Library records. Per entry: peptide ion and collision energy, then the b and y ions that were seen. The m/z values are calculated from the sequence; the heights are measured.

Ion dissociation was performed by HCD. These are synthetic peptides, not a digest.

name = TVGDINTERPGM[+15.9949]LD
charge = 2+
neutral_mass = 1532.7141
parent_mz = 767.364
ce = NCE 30
[201.123,96%] [b2]
[247.129,12%] [y2]
[258.145,20%] [b3]
[373.172,62%] [b4]
[486.256,12%] [b5]
[548.238,42%] [y5]
[600.299,4%] [b6]
[644.304,6%] [b12^2]
[667.306,4%] [y12^2]
[700.846,3%] [b13^2]
[701.346,3%] [b7]
[704.340,29%] [y6]
[833.382,29%] [y7]
[934.430,45%] [y8]
[986.490,30%] [b9]
[1048.473,92%] [y9]
[1161.557,31%] [y10]
[1276.584,16%] [y11]
[1333.605,100%] [y12]

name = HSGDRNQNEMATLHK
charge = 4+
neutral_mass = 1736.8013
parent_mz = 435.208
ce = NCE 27
[147.113,3%] [y1]
[199.132,1%] [y3^2]
[225.098,5%] [b2]
[249.655,5%] [y4^2]
[284.172,14%] [y2]
[285.174,5%] [y5^2]
[303.802,1%] [b8^3]
[334.149,4%] [b6^2]
[346.816,4%] [b9^3]
[350.694,2%] [y6^2]
[397.256,7%] [y3]
[398.178,15%] [b7^2]
[455.200,47%] [b8^2]
[498.303,24%] [y4]
[519.721,100%] [b9^2]
[569.341,43%] [y5]
[585.241,15%] [b10^2]
[620.760,6%] [b11^2]
[671.284,2%] [b12^2]
[700.381,9%] [y6]

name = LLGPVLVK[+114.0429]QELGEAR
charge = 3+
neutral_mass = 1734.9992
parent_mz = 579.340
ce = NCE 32
[175.119,28%] [y1]
[227.175,65%] [b2]
[246.156,21%] [y2]
[284.197,18%] [b3]
[432.220,75%] [y4]
[480.318,16%] [b5]
[522.775,55%] [y8^2]
[545.304,64%] [y5]
[572.309,34%] [y9^2]
[628.852,54%] [y10^2]
[674.347,68%] [y6]
[678.386,10%] [y11^2]
[726.912,45%] [y12^2]
[755.423,98%] [y13^2]
[802.405,89%] [y7]
[811.965,28%] [y14^2]
[1044.543,100%] [y8]
[1143.612,59%] [y9]
[1256.696,38%] [y10]
[1355.764,11%] [y11]

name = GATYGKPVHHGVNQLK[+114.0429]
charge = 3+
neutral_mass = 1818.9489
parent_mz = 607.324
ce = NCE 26
[129.066,4%] [b2]
[230.114,9%] [b3]
[261.156,65%] [y1]
[374.240,11%] [y2]
[450.198,3%] [b5]
[455.249,8%] [y7^2]
[456.240,3%] [b9^2]
[502.298,2%] [y3]
[524.770,7%] [b10^2]
[553.281,3%] [b11^2]
[578.293,2%] [b6]
[602.815,8%] [b12^2]
[616.341,2%] [y4]
[621.839,10%] [y10^2]
[659.836,13%] [b13^2]
[685.886,5%] [y11^2]
[723.865,48%] [b14^2]
[772.431,9%] [y6]
[780.408,100%] [b15^2]
[795.929,17%] [y13^2]
[846.452,15%] [y14^2]
[909.490,2%] [y7]
[911.473,13%] [b9]

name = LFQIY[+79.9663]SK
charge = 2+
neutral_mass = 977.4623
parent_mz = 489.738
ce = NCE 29
[147.113,4%] [y1]
[234.145,13%] [y2]
[261.160,35%] [b2]
[359.662,5%] [y5^2]
[389.218,17%] [b3]
[433.196,19%] [y6^2]
[477.174,64%] [y3]
[590.259,100%] [y4]
[718.317,32%] [y5]
[865.386,50%] [y6]